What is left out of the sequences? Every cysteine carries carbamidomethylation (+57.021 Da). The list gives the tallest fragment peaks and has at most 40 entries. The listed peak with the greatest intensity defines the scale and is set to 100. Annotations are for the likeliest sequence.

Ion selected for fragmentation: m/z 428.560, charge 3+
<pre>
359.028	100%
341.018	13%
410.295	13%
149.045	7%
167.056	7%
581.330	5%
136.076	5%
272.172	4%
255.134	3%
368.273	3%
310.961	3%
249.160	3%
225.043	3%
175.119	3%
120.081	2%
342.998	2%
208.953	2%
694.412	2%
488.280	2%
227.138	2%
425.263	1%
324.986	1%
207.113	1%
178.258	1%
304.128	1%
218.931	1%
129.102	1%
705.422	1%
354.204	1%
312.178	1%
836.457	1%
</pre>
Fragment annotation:
705.422 → y6
836.457 → y7 +M
129.102 → y1-H2O
120.081 → imm F
Top candidate: VNSFMSTLEKK (confidence 0.60)
Observed mass: 1282.658 Da

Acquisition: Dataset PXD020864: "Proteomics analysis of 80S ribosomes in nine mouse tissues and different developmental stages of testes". The material is from Mus musculus. Sample conditions: material: kidney; time: adult; extract: 80S ribosome (monosome) proteins. Protease used: trypsin. Note that the data were acquired on Orbitrap Fusion Lumos with HCD fragmentation.